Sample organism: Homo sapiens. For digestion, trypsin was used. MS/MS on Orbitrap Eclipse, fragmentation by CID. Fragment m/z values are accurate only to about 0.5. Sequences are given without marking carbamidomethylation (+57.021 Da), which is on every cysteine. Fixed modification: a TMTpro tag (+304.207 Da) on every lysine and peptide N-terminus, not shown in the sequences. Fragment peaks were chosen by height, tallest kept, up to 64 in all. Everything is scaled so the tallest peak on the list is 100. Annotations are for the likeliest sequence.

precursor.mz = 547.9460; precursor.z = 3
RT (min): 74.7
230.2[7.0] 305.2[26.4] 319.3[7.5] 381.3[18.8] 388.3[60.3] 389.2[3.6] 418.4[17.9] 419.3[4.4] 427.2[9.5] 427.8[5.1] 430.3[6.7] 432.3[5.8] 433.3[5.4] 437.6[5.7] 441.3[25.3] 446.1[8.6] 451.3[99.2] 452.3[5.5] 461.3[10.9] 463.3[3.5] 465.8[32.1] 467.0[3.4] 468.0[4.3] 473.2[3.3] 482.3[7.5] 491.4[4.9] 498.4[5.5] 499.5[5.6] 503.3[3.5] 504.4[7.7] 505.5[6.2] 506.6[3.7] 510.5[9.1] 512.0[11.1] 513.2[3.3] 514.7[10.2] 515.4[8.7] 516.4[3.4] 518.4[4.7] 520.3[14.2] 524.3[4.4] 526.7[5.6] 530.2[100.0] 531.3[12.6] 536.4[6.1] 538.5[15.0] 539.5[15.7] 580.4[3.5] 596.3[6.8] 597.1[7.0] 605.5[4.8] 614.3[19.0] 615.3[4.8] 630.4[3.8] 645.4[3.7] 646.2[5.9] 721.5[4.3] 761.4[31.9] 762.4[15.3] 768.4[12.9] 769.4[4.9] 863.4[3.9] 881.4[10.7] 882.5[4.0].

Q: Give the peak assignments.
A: y3+ (451.3), y4+ (614.3), y5+ (761.4), y5++ (381.3), y9++ (605.5), b4+ (768.4), b5+ (881.4), b5++ (441.3), y2-NH3+ (305.2), b5-H2O+ (863.4), b6++ or y8-H2O++ (514.7), y3+ iso1 (452.3), y4+ iso1 (615.3), y5+ iso1 (762.4), b4+ iso1 (769.4), b5+ iso1 (882.5)

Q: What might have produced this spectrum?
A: QYDGIFYEFR
Conf.: 99%

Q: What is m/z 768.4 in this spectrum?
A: m/z 768.4, ion b4+, the first 4 residues (QYDG), charge 1+.

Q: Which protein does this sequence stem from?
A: Protein NipSnap homolog 3A (NIPSNAP3A, Q9UFN0), residues 31 to 40.

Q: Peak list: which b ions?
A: b4 and b5.